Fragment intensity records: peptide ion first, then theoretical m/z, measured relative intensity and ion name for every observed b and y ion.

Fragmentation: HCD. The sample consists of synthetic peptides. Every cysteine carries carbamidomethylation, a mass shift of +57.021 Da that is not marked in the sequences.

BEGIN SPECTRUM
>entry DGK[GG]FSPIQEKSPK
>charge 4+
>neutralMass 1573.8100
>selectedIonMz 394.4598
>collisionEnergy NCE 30
m/z,intensidade %,atribuição
147.113,10,y1
173.056,18,b2
208.100,3,b3^2+
244.166,23,y2
309.515,14,y8^3+
325.151,3,b5^2+
331.198,18,y3
358.701,4,y6^2+
415.194,28,b3
415.243,11,y7^2+
459.293,9,y4
463.769,100,y8^2+
507.285,26,y9^2+
562.262,7,b4
580.819,5,y10^2+
588.335,19,y5
716.394,54,y6
829.478,20,y7
926.531,7,y8
END SPECTRUM

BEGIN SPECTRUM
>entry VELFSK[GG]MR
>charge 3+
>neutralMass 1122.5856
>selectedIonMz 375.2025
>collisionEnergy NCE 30
m/z,intensidade %,atribuição
175.119,28,y1
229.118,66,b2
306.159,41,y2
342.202,10,b3
391.703,7,y5^2+
475.244,4,b7^2+
489.271,3,b4
548.297,23,y3
635.329,100,y4
782.398,65,y5
895.482,1,y6
END SPECTRUM

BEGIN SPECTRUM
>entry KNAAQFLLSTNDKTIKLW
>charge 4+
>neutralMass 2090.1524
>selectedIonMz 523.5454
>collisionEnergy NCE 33
m/z,intensidade %,atribuição
193.113,1,b4^2+
205.097,58,y1
243.145,15,b2
257.143,19,b5^2+
314.182,11,b3
318.181,60,y2
330.677,12,b6^2+
385.219,28,b4
387.219,7,b7^2+
440.250,4,y11^3+
446.276,17,y3
509.290,8,y8^2+
513.278,85,b5
559.360,4,y4
559.814,24,y9^2+
594.822,7,b11^2+
603.330,92,y10^2+
659.872,100,y11^2+
716.414,15,y12^2+
773.430,15,b7
788.503,4,y6
789.948,4,y13^2+
889.496,1,y15^2+
903.530,3,y7
1017.573,3,y8
END SPECTRUM

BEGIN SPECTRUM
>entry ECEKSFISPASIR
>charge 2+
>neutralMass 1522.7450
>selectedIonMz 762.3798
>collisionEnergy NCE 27
m/z,intensidade %,atribuição
175.119,9,y1
290.081,13,b2
375.235,4,y3
419.123,14,b3
543.325,31,y5
547.218,8,b4
553.322,22,y10^2+
617.843,12,y11^2+
630.357,71,y6
634.250,13,b5
697.858,23,y12^2+
743.441,41,y7
781.319,9,b6
890.509,43,y8
894.403,15,b7
977.541,100,y9
981.435,7,b8
1105.636,20,y10
1149.525,2,b10
1234.679,11,y11
1349.641,2,b12
END SPECTRUM

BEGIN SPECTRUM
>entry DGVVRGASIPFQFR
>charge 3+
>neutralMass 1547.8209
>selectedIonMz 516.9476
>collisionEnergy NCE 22
m/z,intensidade %,atribuição
272.124,3,b3
322.187,1,y2
347.687,100,y5^2+
371.696,5,b8^2+
404.229,2,y6^2+
428.238,3,b9^2+
450.246,5,y3
476.764,1,b10^2+
597.314,8,y4
639.359,9,y11^2+
655.352,2,b7
688.893,2,y12^2+
694.367,70,y5
717.404,1,y13^2+
742.384,28,b8
855.468,36,b9
END SPECTRUM

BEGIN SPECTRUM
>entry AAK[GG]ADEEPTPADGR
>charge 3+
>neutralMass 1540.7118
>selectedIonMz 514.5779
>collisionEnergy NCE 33
m/z,intensidade %,atribuição
143.081,5,b2
175.119,1,y1
232.140,23,y2
258.132,29,y5^2+
308.656,1,y6^2+
347.167,6,y3
357.182,7,y7^2+
385.219,13,b3
418.204,11,y4
456.257,5,b4
463.714,1,b8^2+
515.257,100,y5
571.283,4,b5
616.305,9,y6
700.326,9,b6
713.358,26,y7
829.369,17,b7
1027.469,1,b9
END SPECTRUM

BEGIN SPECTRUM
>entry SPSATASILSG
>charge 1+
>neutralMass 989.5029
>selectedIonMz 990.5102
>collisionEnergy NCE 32
m/z,intensidade %,atribuição
185.092,38,b2
272.124,22,b3
343.161,49,b4
444.209,78,b5
515.246,93,b6
602.278,100,b7
715.362,33,b8
828.446,13,b9
END SPECTRUM

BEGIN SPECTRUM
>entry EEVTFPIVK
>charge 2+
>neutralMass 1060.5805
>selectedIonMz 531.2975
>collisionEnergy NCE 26
m/z,intensidade %,atribuição
147.113,8,y1
246.181,8,y2
259.092,28,b2
352.721,5,y6^2+
358.161,3,b3
359.265,2,y3
402.255,10,y7^2+
456.318,68,y4
603.386,55,y5
704.434,100,y6
803.503,46,y7
932.545,2,y8
END SPECTRUM

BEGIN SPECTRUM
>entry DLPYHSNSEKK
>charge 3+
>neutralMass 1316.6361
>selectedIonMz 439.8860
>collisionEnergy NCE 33
m/z,intensidade %,atribuição
147.113,39,y1
229.118,27,b2
275.208,35,y2
346.682,2,y6^2+
404.250,2,y3
415.212,72,y7^2+
491.282,7,y4
496.743,38,y8^2+
545.270,100,y9^2+
605.325,7,y5
692.357,60,y6
829.416,54,y7
992.480,13,y8
END SPECTRUM

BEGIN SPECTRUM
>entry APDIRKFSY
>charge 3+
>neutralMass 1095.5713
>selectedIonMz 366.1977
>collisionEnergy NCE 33
m/z,intensidade %,atribuição
169.097,7,b2
182.081,100,y1
269.113,52,y2
284.124,5,b3
407.235,58,y6^2+
414.740,3,b7^2+
464.748,32,y7^2+
513.274,42,y8^2+
544.277,8,y4
700.378,20,y5
813.462,50,y6
928.489,60,y7
END SPECTRUM

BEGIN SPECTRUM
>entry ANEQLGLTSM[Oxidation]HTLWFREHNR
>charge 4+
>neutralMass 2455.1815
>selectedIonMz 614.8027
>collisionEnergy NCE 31
m/z,intensidade %,atribuição
175.119,12,y1
186.087,43,b2
315.130,40,b3
426.221,4,y3
443.188,5,b4
514.918,5,y11^3+
522.760,10,y7^2+
543.928,11,y12^3+
556.273,22,b5
577.611,43,y13^3+
579.302,15,y8^2+
629.826,25,y9^2+
634.313,91,y15^3+
634.649,100,b16^3+
672.007,45,y16^3+
698.355,45,y10^2+
771.873,16,y11^2+
815.389,41,y12^2+
865.913,66,y13^2+
873.419,5,b15^2+
922.455,6,y14^2+
950.965,45,y15^2+
951.470,51,b16^2+
1007.507,20,y16^2+
END SPECTRUM

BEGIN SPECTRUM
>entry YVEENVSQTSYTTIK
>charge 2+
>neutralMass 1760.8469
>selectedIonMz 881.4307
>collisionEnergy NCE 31
m/z,intensidade %,atribuição
147.113,8,y1
260.197,7,y2
263.139,46,b2
361.245,13,y3
392.182,18,b3
462.292,21,y4
521.224,7,b4
625.356,11,y5
635.267,8,b5
712.388,20,y6
734.336,10,b6
813.435,27,y7
941.494,16,y8
1028.526,100,y9
1127.594,21,y10
1241.637,26,y11
1370.680,16,y12
1499.722,23,y13
END SPECTRUM

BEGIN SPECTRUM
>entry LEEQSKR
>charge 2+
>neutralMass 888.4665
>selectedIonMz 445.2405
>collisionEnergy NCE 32
m/z,intensidade %,atribuição
175.119,18,y1
243.134,28,b2
259.656,2,y4^2+
303.214,3,y2
324.177,8,y5^2+
372.177,2,b3
388.698,17,y6^2+
390.246,16,y3
518.305,27,y4
647.347,100,y5
776.390,54,y6
END SPECTRUM